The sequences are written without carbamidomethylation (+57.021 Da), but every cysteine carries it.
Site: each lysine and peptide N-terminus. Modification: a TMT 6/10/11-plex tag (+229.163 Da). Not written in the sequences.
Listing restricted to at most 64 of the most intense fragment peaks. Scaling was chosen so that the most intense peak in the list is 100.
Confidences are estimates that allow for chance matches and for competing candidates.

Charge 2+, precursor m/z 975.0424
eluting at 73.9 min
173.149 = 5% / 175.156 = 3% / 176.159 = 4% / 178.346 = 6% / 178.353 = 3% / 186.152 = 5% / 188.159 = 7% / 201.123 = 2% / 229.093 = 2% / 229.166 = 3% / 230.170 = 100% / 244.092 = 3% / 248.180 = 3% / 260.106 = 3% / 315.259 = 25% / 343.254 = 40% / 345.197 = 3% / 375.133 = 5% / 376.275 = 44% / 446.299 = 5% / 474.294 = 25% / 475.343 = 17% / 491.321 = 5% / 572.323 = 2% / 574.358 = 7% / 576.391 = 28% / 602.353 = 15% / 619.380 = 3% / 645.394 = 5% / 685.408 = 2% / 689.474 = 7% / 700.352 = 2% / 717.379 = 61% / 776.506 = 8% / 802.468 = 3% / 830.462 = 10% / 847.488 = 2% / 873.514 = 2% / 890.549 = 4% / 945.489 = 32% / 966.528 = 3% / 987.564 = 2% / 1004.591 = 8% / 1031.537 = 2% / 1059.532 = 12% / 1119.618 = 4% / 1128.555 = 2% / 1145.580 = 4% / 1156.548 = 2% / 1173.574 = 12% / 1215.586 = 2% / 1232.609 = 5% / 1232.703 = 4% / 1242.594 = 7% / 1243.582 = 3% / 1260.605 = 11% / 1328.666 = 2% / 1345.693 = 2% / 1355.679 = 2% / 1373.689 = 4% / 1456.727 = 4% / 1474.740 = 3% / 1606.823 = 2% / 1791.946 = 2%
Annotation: 376.28 = y1; 475.34 = y2; 576.39 = y3; 689.47 = y4; 776.51 = y5; 890.55 = y6; 1004.59 = y7; 1119.62 = y8; 1232.70 = y9; 1606.82 = y12; 343.25 = b1; 474.29 = b2; 602.35 = b3; 717.38 = b4; 830.46 = b5; 945.49 = b6; 1059.53 = b7; 1173.57 = b8; 1260.61 = b9; 1373.69 = b10; 1474.74 = b11; 873.51 = y6-NH3; 987.56 = y7-NH3; 700.35 = b4-NH3; 1156.55 = b8-NH3; 1242.59 = b9-H2O; 1243.58 = b9-NH3; 1355.68 = b10-H2O; 1456.73 = b11-H2O; 315.26 = a1; 446.30 = a2; 574.36 = a3; 802.47 = a5; 1031.54 = a7; 1145.58 = a8; 1232.61 = a9; 1345.69 = a10; 966.53 = prec-NH3++; 201.12 = int(SI); 229.09 = int(NN); 244.09 = int(QD); 260.11 = int(MQ); 375.13 = int(MQD); 230.17 = cleaved tag
Peptide matches:
1. LMQDLDNNSITVK: 0.99
Modifications: only the fixed ones
Chemical formula: C78[13C]8H147N19[15N]2O27S
Calculated mass: 1948.0705 Da
Share of listed intensity explained: 89%
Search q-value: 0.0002
From protein: Pericentriolar material 1 protein (PCM1, Q15154)
Stretches of unproven order: none

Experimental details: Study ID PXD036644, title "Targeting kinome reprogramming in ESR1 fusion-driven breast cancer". The study covers Homo sapiens and Mus musculus. Protein digestion was performed with trypsin. Instrument: LTQ Orbitrap (fragmentation by HCD).